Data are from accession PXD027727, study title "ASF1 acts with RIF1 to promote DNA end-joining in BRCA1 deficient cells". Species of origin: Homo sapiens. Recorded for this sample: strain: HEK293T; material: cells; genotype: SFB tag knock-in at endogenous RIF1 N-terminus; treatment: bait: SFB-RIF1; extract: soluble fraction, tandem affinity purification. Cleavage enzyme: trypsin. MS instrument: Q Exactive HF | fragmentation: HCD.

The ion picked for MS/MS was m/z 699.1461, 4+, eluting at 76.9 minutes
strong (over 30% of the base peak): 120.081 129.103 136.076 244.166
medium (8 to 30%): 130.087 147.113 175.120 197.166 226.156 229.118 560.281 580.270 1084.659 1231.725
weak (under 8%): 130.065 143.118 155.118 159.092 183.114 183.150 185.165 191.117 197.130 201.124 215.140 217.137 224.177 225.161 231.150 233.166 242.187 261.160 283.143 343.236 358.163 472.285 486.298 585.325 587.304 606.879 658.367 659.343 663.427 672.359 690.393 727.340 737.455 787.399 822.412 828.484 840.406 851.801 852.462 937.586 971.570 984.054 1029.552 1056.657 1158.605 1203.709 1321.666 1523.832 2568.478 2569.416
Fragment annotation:
y1-18: 129.103
y2: 244.166
Imm-F: 120.081
Imm-Y: 136.076
y1: 147.113
y2-18: 226.156
y1-17: 130.087
b2: 242.187
b12^2+: 663.427
y10: 1158.605
b2-18: 224.177
b2-17: 225.161
y9: 1029.552
y3: 343.236
internal LDE: 358.163
b11^2+: 606.879
y5: 587.304
y7: 828.484
y11: 1321.666
Proposed peptide: KIFATLTRPLALFYENSKLDEVPK, probability 0.99
Modifications: none
Elemental formula: C131H209N31O36
Bond coverage: 11 of 23
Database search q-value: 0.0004
From protein: Telomere-associated protein RIF1 (RIF1, Q5UIP0)
Observed mass: 2792.555 Da
Residues whose order the peaks leave open: K1-I2, F3-A11, N16-S17, K18-L19, D20-E21